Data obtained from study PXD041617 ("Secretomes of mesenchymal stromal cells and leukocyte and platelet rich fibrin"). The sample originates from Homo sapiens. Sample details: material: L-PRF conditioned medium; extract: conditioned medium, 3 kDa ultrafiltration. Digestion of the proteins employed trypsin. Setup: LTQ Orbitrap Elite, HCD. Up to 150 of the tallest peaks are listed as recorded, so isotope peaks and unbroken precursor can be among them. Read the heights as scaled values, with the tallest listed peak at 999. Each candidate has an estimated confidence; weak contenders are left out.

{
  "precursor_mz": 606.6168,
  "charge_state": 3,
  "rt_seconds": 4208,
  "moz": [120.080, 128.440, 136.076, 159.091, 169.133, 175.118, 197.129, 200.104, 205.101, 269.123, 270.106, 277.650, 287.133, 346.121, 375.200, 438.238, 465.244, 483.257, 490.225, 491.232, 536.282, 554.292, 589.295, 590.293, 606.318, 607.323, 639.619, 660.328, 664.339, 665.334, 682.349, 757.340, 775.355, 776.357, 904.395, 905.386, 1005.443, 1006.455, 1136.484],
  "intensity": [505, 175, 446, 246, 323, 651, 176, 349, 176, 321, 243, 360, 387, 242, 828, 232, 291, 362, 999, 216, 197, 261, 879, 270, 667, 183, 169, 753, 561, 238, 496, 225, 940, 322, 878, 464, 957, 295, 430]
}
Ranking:
1) QGTPVAQMTEDAVDAER [99%]
Modified residues: none
Theoretical neutral mass: 1816.8261 Da
Error: +1.3 ppm
Share of listed intensity explained: 77%
Backbone bonds with an ion: 12 of 16
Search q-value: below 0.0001
Peptide ends: one end was not made by the enzyme
Order not fixed by the main ion series: Q1-T3, P4-V5, A15-E16
Fragment assignments:
ion	m/z
internal PV-28	169.133
y1	175.118
internal PV	197.129
internal AQ	200.104
b3-18	269.123
b3-17	270.106
b3	287.133
internal TED	346.121
y3	375.200
b5-18	465.244
b5	483.257
y4	490.225
y4 13C	491.232
b6-18	536.282
b6	554.292
y5	589.295
y5 13C	590.293
y6	660.328
b7-18	664.339
b7	682.349
y7-18	757.340
y7	775.355
y7 13C	776.357
y8	904.395
y9	1005.443
y9 13C	1006.455
y10	1136.484